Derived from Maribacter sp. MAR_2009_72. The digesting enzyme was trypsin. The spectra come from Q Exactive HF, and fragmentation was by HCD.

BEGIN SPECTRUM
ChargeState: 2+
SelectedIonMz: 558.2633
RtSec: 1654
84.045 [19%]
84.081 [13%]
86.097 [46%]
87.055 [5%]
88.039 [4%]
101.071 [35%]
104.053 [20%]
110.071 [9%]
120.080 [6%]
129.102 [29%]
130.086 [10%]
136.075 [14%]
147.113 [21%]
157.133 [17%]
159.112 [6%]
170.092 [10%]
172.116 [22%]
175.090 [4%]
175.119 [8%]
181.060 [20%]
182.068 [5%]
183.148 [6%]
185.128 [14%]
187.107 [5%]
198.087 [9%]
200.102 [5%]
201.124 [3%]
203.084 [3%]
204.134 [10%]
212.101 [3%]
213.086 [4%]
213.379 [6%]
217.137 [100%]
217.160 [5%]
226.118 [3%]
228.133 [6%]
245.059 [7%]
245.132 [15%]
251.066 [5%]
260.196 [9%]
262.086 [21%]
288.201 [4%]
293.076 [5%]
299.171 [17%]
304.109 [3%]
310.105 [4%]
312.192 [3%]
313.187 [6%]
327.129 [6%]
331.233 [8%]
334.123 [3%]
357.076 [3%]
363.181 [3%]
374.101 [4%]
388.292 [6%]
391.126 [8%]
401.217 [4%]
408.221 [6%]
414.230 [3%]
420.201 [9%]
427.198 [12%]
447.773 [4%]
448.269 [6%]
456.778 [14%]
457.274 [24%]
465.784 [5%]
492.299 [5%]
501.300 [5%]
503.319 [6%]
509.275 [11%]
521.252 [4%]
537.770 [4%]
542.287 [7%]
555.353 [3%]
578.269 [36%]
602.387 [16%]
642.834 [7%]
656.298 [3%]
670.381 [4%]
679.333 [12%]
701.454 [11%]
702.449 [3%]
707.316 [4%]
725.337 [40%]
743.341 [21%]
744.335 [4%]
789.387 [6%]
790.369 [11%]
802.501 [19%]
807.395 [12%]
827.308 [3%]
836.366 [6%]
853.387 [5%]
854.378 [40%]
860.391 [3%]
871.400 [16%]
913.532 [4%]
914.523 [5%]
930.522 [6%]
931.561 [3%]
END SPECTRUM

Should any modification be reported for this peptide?
Yes, list oxidation on M5.

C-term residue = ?
That is lysine (K).

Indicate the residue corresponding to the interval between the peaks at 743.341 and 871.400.
Gap of 128.059 observed, consistent with residue mass 128.059 for glutamine (Q).

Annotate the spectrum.
imm. Q-NH3 84.05 | imm. K-NH3 84.08 | imm. L/I 86.10 | imm. Q 101.07 | imm. M 104.05 | imm. F 120.08 | y1-H2O 129.10 | y1-NH3 130.09 | y1 147.11 | y2-NH3 187.11 | y2 204.13 | a2 217.14 | b2 245.13 | y4 408.22 | y8-H2O++ 427.20 | y5 509.28 | y6 656.30 | y7-H2O 725.34 | y7 743.34 | y8-CH4SO 807.40 | y8-H2O 853.39 | y8-NH3 854.38 | y8 871.40

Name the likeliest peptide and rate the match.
{"MIQSM[Oxidation]TGFGK": 0.99}

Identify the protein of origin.
TIGR00255 family protein (SAMN05192545_3198, A0ABY0UW54, Maribacter dokdonensis), residues 1 to 10; the same sequence is also encoded elsewhere (other genes: 3).

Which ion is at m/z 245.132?
Ion: b2. m/z: 245.132. Corresponds to the first 2 residues (MI), charge 1+.